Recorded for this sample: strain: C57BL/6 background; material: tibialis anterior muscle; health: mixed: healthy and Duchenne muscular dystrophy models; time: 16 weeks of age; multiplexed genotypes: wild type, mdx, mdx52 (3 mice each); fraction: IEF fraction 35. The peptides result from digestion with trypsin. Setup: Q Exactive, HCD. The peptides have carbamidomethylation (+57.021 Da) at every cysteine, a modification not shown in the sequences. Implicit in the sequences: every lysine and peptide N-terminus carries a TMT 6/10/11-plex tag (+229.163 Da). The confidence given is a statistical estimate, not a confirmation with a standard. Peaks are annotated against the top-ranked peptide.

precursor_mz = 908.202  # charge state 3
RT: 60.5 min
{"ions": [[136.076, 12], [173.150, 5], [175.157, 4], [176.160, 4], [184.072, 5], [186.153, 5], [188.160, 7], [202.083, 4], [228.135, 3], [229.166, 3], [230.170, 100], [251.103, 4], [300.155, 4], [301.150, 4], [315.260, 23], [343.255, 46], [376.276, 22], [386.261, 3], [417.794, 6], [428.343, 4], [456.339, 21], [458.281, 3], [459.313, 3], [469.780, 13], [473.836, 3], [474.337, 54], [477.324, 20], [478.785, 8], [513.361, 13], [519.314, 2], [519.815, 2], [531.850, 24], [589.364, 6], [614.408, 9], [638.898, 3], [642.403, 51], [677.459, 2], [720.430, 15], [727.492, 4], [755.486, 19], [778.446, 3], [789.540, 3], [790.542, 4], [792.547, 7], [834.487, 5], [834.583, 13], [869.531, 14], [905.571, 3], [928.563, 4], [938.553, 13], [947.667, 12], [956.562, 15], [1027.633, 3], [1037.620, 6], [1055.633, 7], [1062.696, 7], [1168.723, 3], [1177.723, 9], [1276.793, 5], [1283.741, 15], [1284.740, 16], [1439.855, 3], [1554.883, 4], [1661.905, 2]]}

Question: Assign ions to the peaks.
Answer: [(376.276, "y1 +K"), (477.324, "y2 +T"), (834.583, "y3 +K"), (417.794, "y3^2"), (947.667, "y4 +I"), (474.337, "y4^2"), (1062.696, "y5 +D"), (531.850, "y5^2"), (1177.723, "y6 +D"), (589.364, "y6^2"), (1276.793, "y7 +V"), (638.898, "y7^2"), (1439.855, "y8 +Y"), (720.430, "y8^2"), (1554.883, "y9 +D"), (834.487, "y10^2 +I"), (343.255, "b1 +L"), (456.339, "b2 +L"), (513.361, "b3 +G"), (642.403, "b4 +E"), (755.486, "b5 +I"), (869.531, "b6 +N"), (956.562, "b7 +S"), (1055.633, "b8 +V"), (1168.723, "b9 +I"), (1283.741, "b10 +D"), (459.313, "y2-H2O"), (938.553, "b7-H2O"), (1037.620, "b8-H2O"), (315.260, "a1"), (428.343, "a2"), (614.408, "a4"), (727.492, "a5"), (928.563, "a7"), (1027.633, "a8"), (184.072, "int(NS-H2O)"), (202.083, "int(NS)"), (228.135, "int(IN)"), (300.155, "int(LGE)"), (301.150, "int(NSV)"), (136.076, "Imm-Y"), (230.170, "intact tag"), (1284.740, "b10 13C")]

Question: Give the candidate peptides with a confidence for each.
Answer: LLGEINSVIDYVDDIKTK
Match probability: 0.99
Alternatives: none

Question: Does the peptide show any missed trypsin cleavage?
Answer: n = 1; after K16.

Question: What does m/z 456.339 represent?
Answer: You are looking at b2 at m/z 456.339, which corresponds to the first 2 residues (LL), charge 1+.